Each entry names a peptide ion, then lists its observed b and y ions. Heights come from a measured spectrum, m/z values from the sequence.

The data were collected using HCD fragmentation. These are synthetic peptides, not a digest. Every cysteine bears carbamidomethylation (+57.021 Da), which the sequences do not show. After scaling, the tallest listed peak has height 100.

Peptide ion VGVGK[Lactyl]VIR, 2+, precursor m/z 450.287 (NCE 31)
157.097 38 b2
175.119 18 y1
256.166 6 b3
288.203 11 y2
294.197 3 y4++
313.187 1 b4
322.708 7 y5++
363.231 1 b7++
372.242 16 y6++
387.271 17 y3
400.753 2 y7++
513.303 4 b5
587.388 12 y4
612.372 1 b6
644.409 100 y5
725.456 1 b7
743.477 28 y6
800.499 85 y7

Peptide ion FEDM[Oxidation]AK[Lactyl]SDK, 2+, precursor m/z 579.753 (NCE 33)
147.113 19 y1
262.140 10 y2
277.118 41 b2
349.172 46 y3
384.184 1 y6++
392.145 21 b3
441.697 4 y7++
506.219 2 y8++
539.181 4 b4
549.288 31 y4
610.218 2 b5
620.325 41 y5
767.360 23 y6
810.334 2 b6
882.387 100 y7
1011.430 41 y8

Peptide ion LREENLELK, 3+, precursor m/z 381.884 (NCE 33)
147.113 100 y1
260.197 70 y2
270.192 27 b2
389.239 19 y3
399.235 29 b3
502.324 11 y4
528.278 50 b4
642.321 64 b5

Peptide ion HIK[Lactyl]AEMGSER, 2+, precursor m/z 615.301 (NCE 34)
175.119 13 y1
251.150 37 b2
304.162 1 y2
391.194 1 y3
448.215 4 y4
451.266 5 b3
490.229 1 y8++
522.303 2 b4
546.771 2 y9++
579.255 11 y5
651.346 4 b5
708.298 9 y6
779.335 31 y7
782.387 1 b6
839.408 1 b7
926.440 1 b8
979.451 100 y8
1055.483 1 b9
1092.535 32 y9

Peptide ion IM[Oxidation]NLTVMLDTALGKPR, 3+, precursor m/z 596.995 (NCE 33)
175.119 53 y1
261.127 54 b2
272.172 27 y2
285.690 10 y5++
321.208 12 y6++
375.170 47 b3
400.267 14 y3
457.288 100 y4
485.788 14 y9++
488.254 11 b4
551.308 27 y10++
570.372 79 y5
641.409 47 y6
651.366 28 y12++
707.908 21 y13++
742.457 66 y7
857.484 93 y8
970.568 74 y9
1101.609 96 y10
1200.677 32 y11
1301.725 35 y12

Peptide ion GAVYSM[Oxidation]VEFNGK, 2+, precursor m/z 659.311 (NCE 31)
129.066 7 b2
147.113 100 y1
204.134 20 y2
228.134 74 b3
318.177 17 y3
391.198 3 b4
420.700 1 y7++
464.216 2 y8++
465.246 18 y4
478.230 4 b5
545.747 4 y9++
594.288 12 y5
595.282 25 y10++
625.265 24 b6
693.357 11 y6
840.392 5 y7
927.424 25 y8
1090.487 15 y9

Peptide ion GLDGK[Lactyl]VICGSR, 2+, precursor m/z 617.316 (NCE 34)
171.113 100 b2
175.119 42 y1
262.151 14 y2
286.140 38 b3
319.172 74 y3
343.161 23 b4
474.750 13 y8++
543.277 19 b5
642.346 9 b6
948.493 72 y8

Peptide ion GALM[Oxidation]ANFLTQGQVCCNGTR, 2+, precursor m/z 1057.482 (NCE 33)
175.119 39 y1
242.150 100 b3
333.188 27 y3
389.185 63 b4
447.231 33 y4
460.222 33 b5
1654.742 89 y14

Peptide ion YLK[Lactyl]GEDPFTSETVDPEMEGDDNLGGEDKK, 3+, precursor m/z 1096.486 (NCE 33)
147.113 25 y1
277.155 27 b2
477.271 80 b3
633.320 25 y6
817.354 77 y15++
860.447 31 y8
975.474 29 y9
1147.523 62 y11
1276.565 26 y12
1633.701 100 y15